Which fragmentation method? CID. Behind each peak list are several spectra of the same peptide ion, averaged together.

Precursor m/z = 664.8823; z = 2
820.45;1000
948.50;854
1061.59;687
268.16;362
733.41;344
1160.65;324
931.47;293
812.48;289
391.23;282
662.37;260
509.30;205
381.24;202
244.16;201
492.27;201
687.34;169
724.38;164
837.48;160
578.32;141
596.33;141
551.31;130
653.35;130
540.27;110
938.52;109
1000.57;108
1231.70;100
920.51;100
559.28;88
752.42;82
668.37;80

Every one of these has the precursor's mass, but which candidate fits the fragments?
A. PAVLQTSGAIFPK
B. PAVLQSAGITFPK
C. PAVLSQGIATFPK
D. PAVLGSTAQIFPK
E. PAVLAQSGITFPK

B, namely PAVLQSAGITFPK. Series b and y, matched ions: 11 for A, 17 for B, 14 for C, 9 for D and 13 for E.

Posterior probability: 99%
Peaks accounted for: [(244.16, "y_2"), (268.16, "b_3"), (381.24, "b_4"), (391.23, "y_3"), (492.27, "y_4"), (509.30, "b_5"), (578.32, "b_6-H2O"), (596.33, "b_6"), (662.37, "y_6"), (724.38, "b_8"), (733.41, "y_7"), (820.45, "y_8"), (837.48, "b_9"), (920.51, "b_10-H2O"), (931.47, "y_9-NH3"), (938.52, "b_10"), (948.50, "y_9"), (1061.59, "y_10"), (1160.65, "y_11"), (1231.70, "y_12")]